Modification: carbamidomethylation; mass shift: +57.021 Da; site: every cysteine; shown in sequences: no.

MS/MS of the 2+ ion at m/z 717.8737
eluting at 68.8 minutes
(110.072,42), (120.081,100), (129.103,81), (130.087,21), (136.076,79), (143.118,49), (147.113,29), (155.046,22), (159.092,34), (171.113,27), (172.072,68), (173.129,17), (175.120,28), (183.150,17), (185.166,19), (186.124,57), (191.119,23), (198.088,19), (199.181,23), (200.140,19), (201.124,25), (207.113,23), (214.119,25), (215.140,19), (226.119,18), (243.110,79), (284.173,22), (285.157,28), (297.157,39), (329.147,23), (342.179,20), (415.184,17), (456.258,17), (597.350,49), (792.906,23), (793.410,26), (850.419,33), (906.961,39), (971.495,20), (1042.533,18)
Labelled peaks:
147.113 y1+
214.119 b2+
329.147 b3+
129.103 y1-H2O+
130.087 y1-NH3+
1042.533 b9-H2O+
186.124 a2+
120.081 F immonium
Potential peptides:
#1 NVDINMILFNNK (prob. 0.90)
Modifications: none | Elemental formula: C63H103N17O19S | Monoisotopic mass: 1433.7337 Da | Mass error: -0.6 ppm | Cleavages seen: 3 of 11

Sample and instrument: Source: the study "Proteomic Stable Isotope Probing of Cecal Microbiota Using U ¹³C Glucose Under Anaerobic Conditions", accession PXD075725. Sample conditions: organism: mouse cecal microbiota; treatment: 100% U-13C glucose labelling; medium: deoxygenated M9 medium with 0.3 g/L sodium thioglycolate; setting: anaerobic incubation. Digestion of the proteins employed trypsin. For these measurements the instrument was Orbitrap Fusion Lumos and fragmentation was done by HCD.